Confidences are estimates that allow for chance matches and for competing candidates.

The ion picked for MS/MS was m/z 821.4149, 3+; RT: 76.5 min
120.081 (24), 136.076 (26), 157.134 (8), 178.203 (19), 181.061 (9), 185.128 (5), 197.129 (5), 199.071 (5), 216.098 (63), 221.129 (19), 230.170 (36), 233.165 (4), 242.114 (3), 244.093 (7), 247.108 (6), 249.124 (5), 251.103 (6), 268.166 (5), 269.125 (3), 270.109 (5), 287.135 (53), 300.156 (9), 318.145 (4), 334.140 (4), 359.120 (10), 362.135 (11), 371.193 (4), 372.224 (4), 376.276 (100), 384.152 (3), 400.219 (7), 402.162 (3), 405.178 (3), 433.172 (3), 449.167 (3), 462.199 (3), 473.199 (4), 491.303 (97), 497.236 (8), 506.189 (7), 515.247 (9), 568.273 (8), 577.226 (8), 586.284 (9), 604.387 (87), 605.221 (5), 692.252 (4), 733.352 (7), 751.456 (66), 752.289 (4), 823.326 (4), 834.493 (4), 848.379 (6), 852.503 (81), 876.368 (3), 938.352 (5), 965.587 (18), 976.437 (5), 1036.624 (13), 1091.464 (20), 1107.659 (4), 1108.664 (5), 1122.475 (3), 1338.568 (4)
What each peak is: 120.08 Imm-F; 136.08 Imm-Y; 157.13 internal-AL-CO; 185.13 internal-AL; 199.07 b2-NH3+; 216.10 b2+; 221.13 internal-TF-CO; 230.17 tag ion; 244.09 internal-DGA; 249.12 internal-TF; 269.13 b3-H2O+; 270.11 b3-NH3+; 287.14 b3+; 300.16 internal-ALD; 334.14 internal-DAF; 359.12 internal-DGAD; 371.19 internal-ALDA; 372.22 a4+; 376.28 y1+; 400.22 b4+; 449.17 internal-DAFD; 491.30 y2+; 497.24 b5-H2O+; 515.25 b5+; 568.27 b6-H2O+; 586.28 b6+; 604.39 y3+; 733.35 b7+; 751.46 y4+; 834.49 y5-H2O+; 848.38 b8+; 852.50 y5+; 965.59 y6+; 976.44 b10+; 1036.62 y7+; 1091.46 b11+; 1107.66 y8+
Top candidate: SQALDAFDGADYTAAITFLDK[+229.1629] (confidence 0.99)
Modifications: a TMT 6/10/11-plex tag on K21; Calculated monoisotopic mass: 2461.2216 Da; Explained intensity: 85%; Backbone bonds with an ion: 17 of 20; Protein's organism: Mus musculus

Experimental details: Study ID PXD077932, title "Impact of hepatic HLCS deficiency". Biological source: Mus musculus. Sample conditions: run type: fraction series; material: liver; genotype: Hlcs floxed; time: 24 h fasted; tmt mix: eGFP-injected control and iCre-injected Hlcs liver knockout; fraction: 13. Digest: trypsin. Instrument and fragmentation method: Orbitrap Fusion Lumos, HCD.